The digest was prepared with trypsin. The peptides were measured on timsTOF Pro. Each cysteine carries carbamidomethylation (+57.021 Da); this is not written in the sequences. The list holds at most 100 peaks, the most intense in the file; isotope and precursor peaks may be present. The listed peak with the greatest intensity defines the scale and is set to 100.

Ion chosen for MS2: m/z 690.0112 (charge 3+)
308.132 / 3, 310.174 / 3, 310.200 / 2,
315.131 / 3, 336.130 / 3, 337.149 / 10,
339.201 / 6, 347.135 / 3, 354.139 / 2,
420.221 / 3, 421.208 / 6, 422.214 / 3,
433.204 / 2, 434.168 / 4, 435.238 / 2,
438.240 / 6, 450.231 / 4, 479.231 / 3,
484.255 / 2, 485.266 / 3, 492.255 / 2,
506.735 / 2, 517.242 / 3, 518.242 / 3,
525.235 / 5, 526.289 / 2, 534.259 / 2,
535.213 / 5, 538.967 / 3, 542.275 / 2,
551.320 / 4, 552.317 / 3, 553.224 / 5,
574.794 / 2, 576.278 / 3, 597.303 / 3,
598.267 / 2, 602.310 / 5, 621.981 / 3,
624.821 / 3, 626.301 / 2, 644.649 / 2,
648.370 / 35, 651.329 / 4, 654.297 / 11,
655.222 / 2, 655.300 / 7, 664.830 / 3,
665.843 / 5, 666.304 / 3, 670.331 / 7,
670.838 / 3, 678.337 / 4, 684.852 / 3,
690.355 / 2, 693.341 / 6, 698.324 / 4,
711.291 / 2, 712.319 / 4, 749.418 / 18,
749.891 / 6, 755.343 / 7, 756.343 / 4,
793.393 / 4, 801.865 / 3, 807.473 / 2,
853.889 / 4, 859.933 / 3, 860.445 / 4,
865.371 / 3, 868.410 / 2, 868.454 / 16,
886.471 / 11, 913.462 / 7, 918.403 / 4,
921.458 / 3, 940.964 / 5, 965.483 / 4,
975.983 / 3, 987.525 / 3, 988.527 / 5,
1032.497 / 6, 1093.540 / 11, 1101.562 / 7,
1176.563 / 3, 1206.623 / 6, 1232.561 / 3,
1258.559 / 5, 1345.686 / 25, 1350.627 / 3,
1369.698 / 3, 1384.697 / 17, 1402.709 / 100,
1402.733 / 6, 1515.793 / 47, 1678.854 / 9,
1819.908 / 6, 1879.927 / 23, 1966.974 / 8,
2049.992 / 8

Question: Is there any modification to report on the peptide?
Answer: No.

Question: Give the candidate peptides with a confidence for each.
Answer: TSGSGYIGPFNTHTPLQYK
Estimated probability: 0.99
Could also be: -

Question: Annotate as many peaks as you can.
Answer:
y12 1402.709
y13 1515.793
y5 648.370
y11 1345.686
y17 1879.927
y6 749.418
y12-H2O 1384.697
y7 886.471
y14 1678.854
y18 1966.974
y9 1101.562
y13-NH3^2+ 749.891
y3-NH3 421.208
internal PLQ 339.201
y12-NH3^2+ 693.341
b6 553.224
b6-H2O 535.213
y4 551.320
internal PFNTHT 698.324
y3-NH3 13C 422.214
b7 666.304
y11-NH3^2+ 664.830
y8-H2O^2+ 485.266
y2 310.174
y3-H2O 420.221
y10^2+ 624.821
b4-H2O 315.131
y15-NH3^2+ 859.933
y8 987.525
y9-H2O^2+ 542.275

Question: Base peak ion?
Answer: Peak at m/z 1402.709, assigned y12: the last 12 residues (GPFNTHTPLQYK), charge 1+.

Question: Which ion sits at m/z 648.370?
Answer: m/z 648.370, ion y5, the last 5 residues (PLQYK), charge 1+.

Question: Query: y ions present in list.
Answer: y2, y4, y5, y6, y7, y8, y9, y10, y11, y12, y13, y14, y17 and y18.